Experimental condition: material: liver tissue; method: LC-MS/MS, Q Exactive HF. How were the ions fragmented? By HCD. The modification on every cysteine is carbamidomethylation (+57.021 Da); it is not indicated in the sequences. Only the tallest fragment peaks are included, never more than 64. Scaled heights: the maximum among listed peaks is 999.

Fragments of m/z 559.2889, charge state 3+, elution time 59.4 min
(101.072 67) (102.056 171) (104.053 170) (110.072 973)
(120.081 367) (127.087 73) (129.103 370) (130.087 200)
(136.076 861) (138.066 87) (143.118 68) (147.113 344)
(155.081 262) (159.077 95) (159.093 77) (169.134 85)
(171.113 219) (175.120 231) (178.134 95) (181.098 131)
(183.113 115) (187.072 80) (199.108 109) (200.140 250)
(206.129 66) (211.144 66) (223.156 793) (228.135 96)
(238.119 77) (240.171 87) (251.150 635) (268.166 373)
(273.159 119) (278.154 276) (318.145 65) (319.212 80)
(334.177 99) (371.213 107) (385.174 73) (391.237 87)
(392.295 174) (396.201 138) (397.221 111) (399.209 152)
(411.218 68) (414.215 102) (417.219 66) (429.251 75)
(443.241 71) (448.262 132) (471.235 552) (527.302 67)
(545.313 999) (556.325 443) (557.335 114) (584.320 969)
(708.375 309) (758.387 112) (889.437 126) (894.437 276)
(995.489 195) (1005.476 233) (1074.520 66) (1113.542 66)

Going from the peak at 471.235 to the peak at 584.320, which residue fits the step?
A residue mass of 113.084, that of leucine or isoleucine (L/I), matches the observed gap of 113.085.

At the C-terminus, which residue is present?
Lysine, K.

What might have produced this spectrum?
HIYGLPTGEYPGLMK (very strong, 99%)

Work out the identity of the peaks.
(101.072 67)[n/a] (102.056 171)[immonium E] (104.053 170)[immonium M] (110.072 973)[immonium H]
(120.081 367)[n/a] (127.087 73)[int. PG-CO] (129.103 370)[y1-H2O] (130.087 200)[y1-NH3]
(136.076 861)[immonium Y] (138.066 87)[n/a] (143.118 68)[int. GL-CO] (147.113 344)[y1]
(155.081 262)[int. PG] (159.077 95)[int. TG] (159.093 77)[n/a] (169.134 85)[n/a]
(171.113 219)[int. GL] (175.120 231)[n/a] (178.134 95)[n/a] (181.098 131)[int. PT-H2O]
(183.113 115)[n/a] (187.072 80)[int. GE] (199.108 109)[int. PT] (200.140 250)[n/a]
(206.129 66)[n/a] (211.144 66)[int. LP] (223.156 793)[a2] (228.135 96)[n/a]
(238.119 77)[n/a] (240.171 87)[n/a] (251.150 635)[b2] (268.166 373)[int. GLP]
(273.159 119)[y5++] (278.154 276)[y2] (318.145 65)[int. YPG] (319.212 80)[n/a]
(334.177 99)[int. IYG] (371.213 107)[n/a] (385.174 73)[int. PTGE] (391.237 87)[y3]
(392.295 174)[n/a] (396.201 138)[b3-H2O] (397.221 111)[n/a] (399.209 152)[int. PGLM]
(411.218 68)[b8-H2O++] (414.215 102)[b3] (417.219 66)[n/a] (429.251 75)[n/a]
(443.241 71)[a4] (448.262 132)[y4] (471.235 552)[b4] (527.302 67)[n/a]
(545.313 999)[y5] (556.325 443)[a5] (557.335 114)[n/a] (584.320 969)[b5]
(708.375 309)[y6] (758.387 112)[n/a] (889.437 126)[n/a] (894.437 276)[y8]
(995.489 195)[y9] (1005.476 233)[n/a] (1074.520 66)[y10-H2O] (1113.542 66)[b10-H2O]

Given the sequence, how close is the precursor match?
The calculated value is m/z 559.2886, and the resulting error is +0.5 ppm.

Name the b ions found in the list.
b2, b3, b4 and b5.